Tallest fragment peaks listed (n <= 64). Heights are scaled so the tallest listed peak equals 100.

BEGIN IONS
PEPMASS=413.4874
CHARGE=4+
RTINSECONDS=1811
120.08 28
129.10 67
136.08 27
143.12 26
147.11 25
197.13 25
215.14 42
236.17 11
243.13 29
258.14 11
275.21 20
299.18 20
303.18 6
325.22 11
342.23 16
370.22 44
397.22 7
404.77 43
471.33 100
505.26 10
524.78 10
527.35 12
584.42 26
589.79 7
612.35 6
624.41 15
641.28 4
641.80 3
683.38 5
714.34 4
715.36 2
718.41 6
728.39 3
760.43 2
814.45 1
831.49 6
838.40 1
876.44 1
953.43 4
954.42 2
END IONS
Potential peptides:
1) RAAALEAHLDVTKQK | very strong
Mods: none
Molecular formula: C71H123N23O22
Calculated mass: 1649.9213 Da
Bonds covered: 8 of 14
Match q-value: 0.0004
Order not shown by the fragments: R1-A3, L5-E6, V11-Q14
Fragment annotation: 129.10 y1-H2O, 147.11 y1, 258.14 y2-NH3, 299.18 b3, 342.23 a4, 370.22 b4, 524.78 b10++, 612.35 b6, 683.38 b7, 718.41 y6, 831.49 y7

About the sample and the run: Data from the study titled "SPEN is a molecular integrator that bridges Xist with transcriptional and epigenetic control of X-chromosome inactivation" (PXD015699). The sample derives from Mus musculus. Sample conditions: material: nuclear extract; extract: GFP-trap immunoprecipitate. Digested with trypsin. Run on Q Exactive HF-X, fragmented with HCD.